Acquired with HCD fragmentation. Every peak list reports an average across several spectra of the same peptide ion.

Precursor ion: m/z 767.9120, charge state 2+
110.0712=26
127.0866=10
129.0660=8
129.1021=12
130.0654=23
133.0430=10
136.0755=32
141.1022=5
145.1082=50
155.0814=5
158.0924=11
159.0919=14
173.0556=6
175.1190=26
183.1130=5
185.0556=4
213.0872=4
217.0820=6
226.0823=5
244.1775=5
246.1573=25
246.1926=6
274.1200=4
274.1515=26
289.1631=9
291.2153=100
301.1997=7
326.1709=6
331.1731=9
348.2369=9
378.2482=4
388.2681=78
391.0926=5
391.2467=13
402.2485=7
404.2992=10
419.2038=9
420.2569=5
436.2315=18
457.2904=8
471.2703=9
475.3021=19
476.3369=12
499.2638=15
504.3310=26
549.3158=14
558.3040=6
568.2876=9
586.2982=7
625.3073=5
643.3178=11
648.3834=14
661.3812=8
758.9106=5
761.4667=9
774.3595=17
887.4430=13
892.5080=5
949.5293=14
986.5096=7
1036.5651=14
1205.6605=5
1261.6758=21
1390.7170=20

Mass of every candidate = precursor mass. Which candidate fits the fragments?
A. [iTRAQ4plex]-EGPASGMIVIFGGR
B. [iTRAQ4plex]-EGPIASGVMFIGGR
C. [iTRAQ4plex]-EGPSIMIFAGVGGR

Selected: A, [iTRAQ4plex]-EGPASGMIVIFGGR.

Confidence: 0.99
Fragment matches:
mz,ion
145.11,whole tag
158.09,y1-NH3
175.12,y1
246.16,a1
274.15,b1
289.16,y3
331.17,b2
419.20,y4-NH3
436.23,y4
457.29,int MIVI
471.27,a4
499.26,b4
549.32,y5
558.30,a5
568.29,b5-H2O
586.30,b5
625.31,b6-H2O
643.32,b6
648.38,y6
758.91,precursor-H2O 2+
761.47,y7
774.36,b7
887.44,b8
892.51,y8
949.53,y9
986.51,b9
1036.57,y10
1261.68,y13